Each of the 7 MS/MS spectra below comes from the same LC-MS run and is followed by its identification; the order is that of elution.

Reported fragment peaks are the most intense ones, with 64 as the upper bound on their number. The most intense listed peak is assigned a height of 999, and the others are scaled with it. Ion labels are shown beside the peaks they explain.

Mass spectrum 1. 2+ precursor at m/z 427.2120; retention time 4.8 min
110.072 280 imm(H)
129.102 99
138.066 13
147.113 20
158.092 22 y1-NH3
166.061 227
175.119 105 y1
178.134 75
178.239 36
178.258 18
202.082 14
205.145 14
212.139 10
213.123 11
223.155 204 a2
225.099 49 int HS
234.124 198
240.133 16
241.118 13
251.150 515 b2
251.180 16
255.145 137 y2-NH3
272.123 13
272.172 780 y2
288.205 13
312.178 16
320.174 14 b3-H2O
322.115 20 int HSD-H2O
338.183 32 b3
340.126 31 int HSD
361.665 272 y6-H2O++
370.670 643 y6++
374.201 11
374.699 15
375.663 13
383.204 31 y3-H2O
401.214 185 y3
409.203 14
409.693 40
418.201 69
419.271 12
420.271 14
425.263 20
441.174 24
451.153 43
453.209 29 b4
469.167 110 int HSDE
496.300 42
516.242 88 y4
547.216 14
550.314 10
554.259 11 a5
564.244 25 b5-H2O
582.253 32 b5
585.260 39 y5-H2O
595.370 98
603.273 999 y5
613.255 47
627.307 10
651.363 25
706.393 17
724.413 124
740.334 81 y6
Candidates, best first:
#1 LHSDEPR	firm
Modified residues: none
Molecular formula: C35H56N12O13
Cleavages seen: 6 of 6
Likely interfering peptide: KEVAHLR [z=2] - y2 288.205, y3 425.263, y4 496.300, y5 595.370, y6 724.413

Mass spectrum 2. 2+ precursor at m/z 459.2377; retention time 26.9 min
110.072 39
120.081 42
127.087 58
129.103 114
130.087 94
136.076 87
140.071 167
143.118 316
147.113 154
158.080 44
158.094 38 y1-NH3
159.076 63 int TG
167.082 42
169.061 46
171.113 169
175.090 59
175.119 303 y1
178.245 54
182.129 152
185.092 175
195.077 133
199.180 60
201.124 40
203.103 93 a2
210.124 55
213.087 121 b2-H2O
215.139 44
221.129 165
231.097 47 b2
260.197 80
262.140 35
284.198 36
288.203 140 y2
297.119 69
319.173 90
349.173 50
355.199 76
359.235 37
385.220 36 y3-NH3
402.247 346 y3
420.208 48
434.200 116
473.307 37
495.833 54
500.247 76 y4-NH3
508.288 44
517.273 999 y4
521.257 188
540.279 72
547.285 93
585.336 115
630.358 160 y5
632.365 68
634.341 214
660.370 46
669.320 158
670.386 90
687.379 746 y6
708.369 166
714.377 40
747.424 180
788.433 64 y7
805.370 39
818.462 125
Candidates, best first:
#1 ETGLDNIR	firm
Modified residues: none
Molecular formula: C37H64N12O15
Cleavages seen: 7 of 7
Likely interfering peptide: VAILTASDK [z=2] - y1 147.113, b2 171.113, y2 262.140, b3 284.198, y3 349.173, y4 420.208, y5 521.257, y6 634.341, y7 747.424, y8 818.462

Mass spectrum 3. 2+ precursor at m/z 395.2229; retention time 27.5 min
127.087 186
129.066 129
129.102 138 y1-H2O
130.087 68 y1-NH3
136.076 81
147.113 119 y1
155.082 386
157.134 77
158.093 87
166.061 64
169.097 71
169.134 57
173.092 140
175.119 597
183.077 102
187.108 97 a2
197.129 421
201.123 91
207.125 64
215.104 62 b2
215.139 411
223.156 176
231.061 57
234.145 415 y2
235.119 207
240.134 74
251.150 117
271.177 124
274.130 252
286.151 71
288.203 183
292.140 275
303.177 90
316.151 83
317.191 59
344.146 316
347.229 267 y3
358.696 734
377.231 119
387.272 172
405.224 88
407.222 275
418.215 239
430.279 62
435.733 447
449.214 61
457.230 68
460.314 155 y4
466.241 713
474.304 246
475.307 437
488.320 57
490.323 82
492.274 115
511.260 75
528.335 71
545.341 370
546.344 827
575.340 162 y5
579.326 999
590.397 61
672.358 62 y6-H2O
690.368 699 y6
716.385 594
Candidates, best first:
#1 VDDILSK	good
Modified residues: none
Molecular formula: C34H60N8O13
Cleavages seen: 6 of 6

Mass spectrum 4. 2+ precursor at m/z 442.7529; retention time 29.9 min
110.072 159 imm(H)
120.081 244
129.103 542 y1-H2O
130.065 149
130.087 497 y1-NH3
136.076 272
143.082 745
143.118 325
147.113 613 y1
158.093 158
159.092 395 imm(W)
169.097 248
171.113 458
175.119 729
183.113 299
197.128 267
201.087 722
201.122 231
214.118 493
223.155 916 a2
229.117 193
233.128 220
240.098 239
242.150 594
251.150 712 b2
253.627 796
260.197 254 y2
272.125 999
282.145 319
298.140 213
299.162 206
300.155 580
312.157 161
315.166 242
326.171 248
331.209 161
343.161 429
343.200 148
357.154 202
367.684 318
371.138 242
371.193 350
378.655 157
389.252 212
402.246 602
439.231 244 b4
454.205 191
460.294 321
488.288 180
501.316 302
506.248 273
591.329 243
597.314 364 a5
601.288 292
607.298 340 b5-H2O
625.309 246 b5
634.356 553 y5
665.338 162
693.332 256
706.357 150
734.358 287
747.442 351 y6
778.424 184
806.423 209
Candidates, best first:
#1 HITSWLK	firm
Modified residues: none
Molecular formula: C42H65N11O10
Cleavages seen: 5 of 6

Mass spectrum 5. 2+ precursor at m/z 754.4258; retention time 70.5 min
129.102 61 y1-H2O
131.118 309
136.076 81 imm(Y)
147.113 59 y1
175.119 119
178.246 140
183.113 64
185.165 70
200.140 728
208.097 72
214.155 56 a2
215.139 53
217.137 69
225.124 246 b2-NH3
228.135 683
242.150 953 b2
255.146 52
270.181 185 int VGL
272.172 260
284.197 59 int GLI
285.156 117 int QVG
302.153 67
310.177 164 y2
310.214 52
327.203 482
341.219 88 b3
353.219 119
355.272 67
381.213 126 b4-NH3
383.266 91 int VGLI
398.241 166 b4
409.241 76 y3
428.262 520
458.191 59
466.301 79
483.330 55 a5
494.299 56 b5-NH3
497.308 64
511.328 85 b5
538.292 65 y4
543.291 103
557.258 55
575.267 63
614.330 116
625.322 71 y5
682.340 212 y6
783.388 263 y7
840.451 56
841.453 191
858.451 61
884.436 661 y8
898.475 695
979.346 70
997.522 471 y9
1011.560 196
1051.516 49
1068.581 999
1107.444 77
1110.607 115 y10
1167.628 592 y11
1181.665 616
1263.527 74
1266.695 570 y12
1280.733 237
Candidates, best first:
#1 LQVGLITTGSEVYK	firm
Modified residues: none
Molecular formula: C68H114N16O22
Cleavages seen: 12 of 13

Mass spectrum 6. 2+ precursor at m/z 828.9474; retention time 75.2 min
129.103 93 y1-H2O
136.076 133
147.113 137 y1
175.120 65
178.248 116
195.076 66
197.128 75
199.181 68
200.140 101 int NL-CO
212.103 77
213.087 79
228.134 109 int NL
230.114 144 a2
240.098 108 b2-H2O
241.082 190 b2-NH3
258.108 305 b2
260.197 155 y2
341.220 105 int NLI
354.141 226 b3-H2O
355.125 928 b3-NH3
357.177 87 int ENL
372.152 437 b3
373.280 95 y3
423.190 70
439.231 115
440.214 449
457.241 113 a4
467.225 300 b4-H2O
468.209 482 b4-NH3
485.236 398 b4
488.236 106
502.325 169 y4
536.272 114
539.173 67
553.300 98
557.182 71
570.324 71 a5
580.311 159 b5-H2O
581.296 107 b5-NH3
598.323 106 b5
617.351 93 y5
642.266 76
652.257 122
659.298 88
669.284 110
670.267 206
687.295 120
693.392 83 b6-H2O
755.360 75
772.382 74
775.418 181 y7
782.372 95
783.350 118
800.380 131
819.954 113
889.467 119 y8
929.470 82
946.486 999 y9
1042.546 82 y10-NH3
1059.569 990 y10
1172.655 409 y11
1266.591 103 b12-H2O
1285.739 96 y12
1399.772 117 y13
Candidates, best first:
#1 QENLIIGNGTDEILK	firm
Modified residues: none
Molecular formula: C71H121N19O26
Cleavages seen: 12 of 14

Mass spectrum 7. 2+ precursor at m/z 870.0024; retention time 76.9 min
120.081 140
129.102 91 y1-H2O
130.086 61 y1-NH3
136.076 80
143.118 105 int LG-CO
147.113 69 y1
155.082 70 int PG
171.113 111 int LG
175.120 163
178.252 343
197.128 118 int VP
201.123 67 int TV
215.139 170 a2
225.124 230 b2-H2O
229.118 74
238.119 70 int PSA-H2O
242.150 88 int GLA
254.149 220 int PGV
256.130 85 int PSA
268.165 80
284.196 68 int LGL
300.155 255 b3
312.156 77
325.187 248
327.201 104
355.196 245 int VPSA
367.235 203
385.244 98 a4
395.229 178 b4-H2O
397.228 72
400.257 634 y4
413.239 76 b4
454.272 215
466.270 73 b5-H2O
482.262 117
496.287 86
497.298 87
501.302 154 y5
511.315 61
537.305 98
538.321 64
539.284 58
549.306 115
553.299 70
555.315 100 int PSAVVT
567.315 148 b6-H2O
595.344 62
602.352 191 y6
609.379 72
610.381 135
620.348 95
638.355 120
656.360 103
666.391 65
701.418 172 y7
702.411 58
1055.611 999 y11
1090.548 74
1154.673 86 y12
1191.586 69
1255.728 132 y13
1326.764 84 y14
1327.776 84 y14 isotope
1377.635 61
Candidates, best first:
#1 ELGLATVPSAVVTTPGVK	firm
Modified residues: none
Molecular formula: C78H135N19O25
Cleavages seen: 10 of 17

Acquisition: Sample species: Moorella thermoacetica ATCC 39073. Experimental condition: strain: ATCC 39073. The proteins underwent trypsin digestion. Spectra were recorded on Orbitrap Fusion Lumos using HCD fragmentation.